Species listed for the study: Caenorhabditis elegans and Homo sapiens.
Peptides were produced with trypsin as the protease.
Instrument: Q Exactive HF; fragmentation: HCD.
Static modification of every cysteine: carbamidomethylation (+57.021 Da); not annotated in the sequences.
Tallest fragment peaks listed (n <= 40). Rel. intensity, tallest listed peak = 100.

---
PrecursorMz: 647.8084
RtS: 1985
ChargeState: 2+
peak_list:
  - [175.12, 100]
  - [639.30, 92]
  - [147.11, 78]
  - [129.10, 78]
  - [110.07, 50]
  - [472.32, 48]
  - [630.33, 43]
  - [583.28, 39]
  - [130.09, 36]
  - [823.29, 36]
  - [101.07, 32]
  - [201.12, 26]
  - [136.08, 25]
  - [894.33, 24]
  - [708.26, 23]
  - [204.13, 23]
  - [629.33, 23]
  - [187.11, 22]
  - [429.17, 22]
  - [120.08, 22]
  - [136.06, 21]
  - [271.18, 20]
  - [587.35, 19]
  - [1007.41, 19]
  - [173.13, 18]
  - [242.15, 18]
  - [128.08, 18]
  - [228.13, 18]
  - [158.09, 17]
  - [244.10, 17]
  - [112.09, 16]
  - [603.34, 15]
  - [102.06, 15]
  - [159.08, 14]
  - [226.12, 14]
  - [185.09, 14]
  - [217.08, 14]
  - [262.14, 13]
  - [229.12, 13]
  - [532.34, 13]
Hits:
1) RM[+31.9898]GESDDAILR, probability 0.85
Formula: C50H87N17O21S | Precursor mass error: +3.0 ppm | Share of listed intensity explained: 37% | Backbone bonds with an ion: 5 of 10 | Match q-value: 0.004 | Protein: Small ribosomal subunit protein eS21 (rps-21, P49197) | Location: 62-72
Peak assignments: 175.12 y1, 472.32 y4, 587.35 y5, 708.26 b6, 823.29 b7, 894.33 b8, 1007.41 b9, 158.09 y1-NH3, 271.18 y2-NH3, 639.30 precursor-NH3^2, 102.06 E immonium, 112.09 R-NH3 immonium